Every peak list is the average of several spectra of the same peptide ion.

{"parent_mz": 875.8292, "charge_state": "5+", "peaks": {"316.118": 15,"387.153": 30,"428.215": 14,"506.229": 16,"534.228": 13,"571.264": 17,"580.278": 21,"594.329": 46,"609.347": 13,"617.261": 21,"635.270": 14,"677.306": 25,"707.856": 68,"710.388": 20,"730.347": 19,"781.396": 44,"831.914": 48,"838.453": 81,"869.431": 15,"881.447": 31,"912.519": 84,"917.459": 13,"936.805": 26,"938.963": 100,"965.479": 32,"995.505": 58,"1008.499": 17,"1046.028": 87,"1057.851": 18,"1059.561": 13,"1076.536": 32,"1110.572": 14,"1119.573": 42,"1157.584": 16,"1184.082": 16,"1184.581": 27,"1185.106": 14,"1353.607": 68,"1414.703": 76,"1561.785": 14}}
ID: VIEANTYLSGVGFESGGLAAAHAVHN(deam)GLTAIPDAHHYYHGEK
Probability correct: 40%
Other contenders: VIEAN(deam)TYLSGVGFESGGLAAAHAVHNGLTAIPDAHHYYHGEK (20%); something unlisted (40%)
Peak identities, assuming the first:
1353.607,y11
1184.581,y21++
936.805,y27+++
677.306,y11++
1057.851,y30+++
571.264,y9++

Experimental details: Species sampled: Escherichia coli. The experiment used HCD for fragmentation.